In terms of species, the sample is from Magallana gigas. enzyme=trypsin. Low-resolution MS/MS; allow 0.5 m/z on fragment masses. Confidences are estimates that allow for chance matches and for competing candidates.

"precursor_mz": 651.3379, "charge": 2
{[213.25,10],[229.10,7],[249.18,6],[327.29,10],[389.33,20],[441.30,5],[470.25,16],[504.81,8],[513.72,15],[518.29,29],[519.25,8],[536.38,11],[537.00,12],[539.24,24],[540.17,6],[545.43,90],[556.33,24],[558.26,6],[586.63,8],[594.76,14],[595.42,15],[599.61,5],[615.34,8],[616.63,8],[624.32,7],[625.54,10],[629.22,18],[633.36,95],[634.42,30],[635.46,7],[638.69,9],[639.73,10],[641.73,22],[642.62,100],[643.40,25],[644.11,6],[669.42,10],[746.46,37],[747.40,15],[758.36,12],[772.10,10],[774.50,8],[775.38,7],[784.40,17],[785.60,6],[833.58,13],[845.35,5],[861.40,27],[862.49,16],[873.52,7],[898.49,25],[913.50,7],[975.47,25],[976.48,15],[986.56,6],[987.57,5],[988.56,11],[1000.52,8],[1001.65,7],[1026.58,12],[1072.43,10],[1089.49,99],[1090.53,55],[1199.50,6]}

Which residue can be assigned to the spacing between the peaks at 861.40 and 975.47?
Here the gap is 114.07, a match for asparagine (N) with its residue mass of 114.04.

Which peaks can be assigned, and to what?
213.25 b(2) | 327.29 b(3) | 389.33 y(3) | 441.30 b(4) | 518.29 y(4) | 519.25 y(4) isotope | 536.38 y(9)-H2O 2+ | 539.24 b(5)-NH3 | 540.17 b(5)-NH3 isotope | 545.43 y(9) 2+ | 556.33 b(5) | 594.76 y(10) 2+ | 615.34 y(5)-H2O | 633.36 y(5) | 634.42 y(5) isotope | 642.62 p-H2O 2+ | 669.42 b(6) | 746.46 y(6) | 747.40 y(6) isotope | 784.40 b(7) | 785.60 b(7) isotope | 861.40 y(7) | 862.49 y(7) isotope | 913.50 b(8) | 975.47 y(8) | 976.48 y(8) isotope | 986.56 a(9) | 1089.49 y(9) | 1090.53 y(9) isotope

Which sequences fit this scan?
* IVNNDIDETIR (confidence 99%)